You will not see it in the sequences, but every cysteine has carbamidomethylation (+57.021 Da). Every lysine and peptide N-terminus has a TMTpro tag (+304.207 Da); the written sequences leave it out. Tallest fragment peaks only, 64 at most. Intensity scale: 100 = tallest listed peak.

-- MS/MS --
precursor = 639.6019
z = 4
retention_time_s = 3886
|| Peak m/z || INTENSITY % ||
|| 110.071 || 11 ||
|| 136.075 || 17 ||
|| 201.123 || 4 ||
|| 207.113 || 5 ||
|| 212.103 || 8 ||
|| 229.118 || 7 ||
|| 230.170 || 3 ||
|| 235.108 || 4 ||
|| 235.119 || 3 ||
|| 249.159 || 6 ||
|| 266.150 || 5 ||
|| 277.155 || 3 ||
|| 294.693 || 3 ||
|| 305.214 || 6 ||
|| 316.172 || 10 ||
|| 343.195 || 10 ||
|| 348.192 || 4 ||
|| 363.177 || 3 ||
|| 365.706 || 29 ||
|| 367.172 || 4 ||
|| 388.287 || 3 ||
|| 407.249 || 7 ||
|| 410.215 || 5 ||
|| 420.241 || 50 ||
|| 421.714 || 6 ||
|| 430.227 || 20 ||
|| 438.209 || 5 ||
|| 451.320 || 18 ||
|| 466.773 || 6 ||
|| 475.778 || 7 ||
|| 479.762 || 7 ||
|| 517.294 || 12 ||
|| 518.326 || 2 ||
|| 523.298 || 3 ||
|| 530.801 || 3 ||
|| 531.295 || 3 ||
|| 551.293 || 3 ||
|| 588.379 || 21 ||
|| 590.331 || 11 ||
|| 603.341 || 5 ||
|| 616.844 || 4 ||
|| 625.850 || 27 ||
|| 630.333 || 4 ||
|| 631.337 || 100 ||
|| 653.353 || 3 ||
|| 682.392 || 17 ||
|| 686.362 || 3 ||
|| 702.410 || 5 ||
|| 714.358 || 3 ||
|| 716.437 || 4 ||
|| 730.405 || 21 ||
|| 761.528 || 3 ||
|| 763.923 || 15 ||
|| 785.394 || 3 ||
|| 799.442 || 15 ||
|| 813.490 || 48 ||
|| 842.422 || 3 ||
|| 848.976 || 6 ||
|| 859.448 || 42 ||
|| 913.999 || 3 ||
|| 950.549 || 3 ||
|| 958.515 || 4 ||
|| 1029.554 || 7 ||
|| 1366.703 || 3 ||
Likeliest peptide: DPNVEVAYIATQHPQHK 0.99
Monoisotopic mass: 2554.3789 Da
Error: -0.2 ppm
Backbone bonds with an ion: 15 of 16
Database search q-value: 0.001
Source protein: Trans-1,2-dihydrobenzene-1,2-diol dehydrogenase (Dhdh, Q9DBB8)
Position in protein: 64-80
Species: Mus musculus
Order taken from the database: T11-Q12
Peak assignments:
mz,ion
110.071,imm H
136.075,imm Y
201.123,internal-VE-CO
207.113,internal-AY-CO
212.103,internal-PN
229.118,internal-VE
235.108,internal-AY
235.119,internal-HP
249.159,internal-YI-CO
277.155,internal-YI
294.693,y2^2
305.214,whole tag
348.192,internal-AYI
363.177,internal-QHP
367.172,internal-TQH
407.249,y4^2
420.241,b1
438.209,internal-ATQH
451.320,y1
475.778,y5^2
517.294,b2
531.295,y6-NH3^2
588.379,y2
590.331,y7^2
603.341,a3
616.844,y8-H2O^2
625.850,y8^2
631.337,b3
682.392,y9^2
702.410,a4
716.437,y3
730.405,b4
763.923,y10^2
799.442,y11^2
813.490,y4
842.422,b5-NH3
848.976,y12^2
859.448,b5
950.549,y5
958.515,b6
1029.554,b7

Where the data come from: Origin (species): Mus musculus. Sample conditions: material: liver; mixed channels: liver from 8 mouse strains (129S1/SvImJ, A/J, C57BL/6J, CAST/EiJ, NOD/ShiLtJ, NZO/HlLtJ, PWK/PhJ, WSB/EiJ). Proteins were digested with trypsin. Acquisition details: instrument Orbitrap Eclipse, fragmentation HCD.